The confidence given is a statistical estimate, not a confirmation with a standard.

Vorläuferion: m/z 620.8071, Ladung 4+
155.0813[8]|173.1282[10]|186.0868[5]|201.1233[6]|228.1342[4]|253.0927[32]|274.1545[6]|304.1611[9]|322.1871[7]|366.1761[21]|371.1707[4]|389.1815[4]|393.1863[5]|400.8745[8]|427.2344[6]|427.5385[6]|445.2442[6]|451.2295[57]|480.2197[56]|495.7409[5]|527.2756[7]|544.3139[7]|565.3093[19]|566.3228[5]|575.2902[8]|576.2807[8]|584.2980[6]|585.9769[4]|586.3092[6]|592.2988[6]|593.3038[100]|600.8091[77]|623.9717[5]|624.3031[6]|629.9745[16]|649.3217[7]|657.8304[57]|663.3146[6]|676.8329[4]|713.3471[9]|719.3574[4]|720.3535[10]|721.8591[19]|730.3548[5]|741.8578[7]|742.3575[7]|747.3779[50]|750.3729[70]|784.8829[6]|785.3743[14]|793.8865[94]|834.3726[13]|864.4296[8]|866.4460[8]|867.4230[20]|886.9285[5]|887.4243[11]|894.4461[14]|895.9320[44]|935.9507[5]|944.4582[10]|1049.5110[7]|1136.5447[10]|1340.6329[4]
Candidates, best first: {"DHINLPGFSGQNPLRGPNDERF": "near certain, 99%"}
Mods: none
Molecular formula: C108H162N34O34
Calculated mass: 2479.1993 Da
Intensity explained: 87%
Backbone bonds with an ion: 16 of 21
Protein match: Purine nucleoside phosphorylase (PNP, P00491)
Precursor neutral mass: 2479.199 Da
Order not fixed by the main ion series: D1-H2, P13-L14, P17-D19, R21-F22
Fragment annotation:
y2: 322.1871
y3: 451.2295
y6²⁺: 389.1815
y7: 834.3726
y8²⁺: 495.7409
y10²⁺: 600.8091
y10³⁺: 400.8745
y11²⁺: 657.8304
y12²⁺: 721.8591
y13²⁺: 750.3729
y14²⁺: 793.8865
y15²⁺: 867.4230
y16²⁺: 895.9320
y17²⁺: 944.4582
y17³⁺: 629.9745
b2: 253.0927
b3: 366.1761
b4: 480.2197
b5: 593.3038
b7: 747.3779
b8: 894.4461
b20³⁺: 720.3535
y10-NH3²⁺: 592.2988
y11-NH3²⁺: 649.3217
y12-NH3²⁺: 713.3471
y13-NH3²⁺: 741.8578
y14-H2O²⁺: 784.8829
y14-NH3²⁺: 785.3743
y16-H2O²⁺: 886.9285
y16-NH3²⁺: 887.4243
y17-NH3²⁺: 935.9507
y19-NH3²⁺: 1049.5110
b5-H2O: 575.2902
b5-NH3: 576.2807
b7-NH3: 730.3548
a5: 565.3093
a8: 866.4460
PG internal: 155.0813
GQ internal: 186.0868
IN internal: 228.1342
y13-NH3²⁺ 13C: 742.3575

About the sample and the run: The analysed material came from Homo sapiens. Precursor fragmentation: HCD.